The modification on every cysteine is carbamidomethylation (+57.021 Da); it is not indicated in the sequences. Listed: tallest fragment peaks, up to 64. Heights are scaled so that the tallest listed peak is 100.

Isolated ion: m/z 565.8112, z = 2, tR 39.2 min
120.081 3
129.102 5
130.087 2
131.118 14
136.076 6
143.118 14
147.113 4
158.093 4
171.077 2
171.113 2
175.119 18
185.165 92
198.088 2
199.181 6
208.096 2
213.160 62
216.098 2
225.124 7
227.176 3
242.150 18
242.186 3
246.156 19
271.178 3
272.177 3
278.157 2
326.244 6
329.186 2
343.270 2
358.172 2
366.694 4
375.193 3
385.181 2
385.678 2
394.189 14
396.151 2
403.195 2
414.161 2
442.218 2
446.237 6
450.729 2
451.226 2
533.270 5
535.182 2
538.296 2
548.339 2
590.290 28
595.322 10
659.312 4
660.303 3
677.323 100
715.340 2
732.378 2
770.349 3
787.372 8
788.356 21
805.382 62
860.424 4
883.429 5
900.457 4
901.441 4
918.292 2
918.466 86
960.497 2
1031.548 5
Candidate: VILQSGSAEAR (0.99)
PTMs: none
Precursor mass error: -1.1 ppm
Share of listed intensity explained: 82%
From protein: Carboxylic ester hydrolase (100144572, B1Q137)
Precursor neutral mass: 1129.608 Da
Stretches of unproven order: A8-E9
Identified fragments: y1-17 at 158.093, y1 at 175.119, a2 at 185.165, int QS-18 at 198.088, int IL-28 at 199.181, b2 at 213.160, int QS at 216.098, int IL at 227.176, int LQ at 242.150, y2 at 246.156, b3 at 326.244, y3-17 at 358.172, y8-18^2 at 394.189, y8^2 at 403.195, y4 at 446.237, y9-18^2 at 450.729, y9-17^2 at 451.226, y5 at 533.270, y6 at 590.290, y7-18 at 659.312, y7-17 at 660.303, y7 at 677.323, y8-18 at 787.372, y8-17 at 788.356, y8 at 805.382, y9-18 at 900.457, y9-17 at 901.441, y9 at 918.466, y10 at 1031.548

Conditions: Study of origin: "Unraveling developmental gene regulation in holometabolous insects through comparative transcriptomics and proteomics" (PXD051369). Sampled organism(s): Bombyx mori. Experimental condition: material: whole animal; time: pupa, day 3 post-pupation; stage: pupa. Enzymatic digestion was performed using trypsin. MS instrument: Orbitrap Exploris 480 | fragmentation: HCD.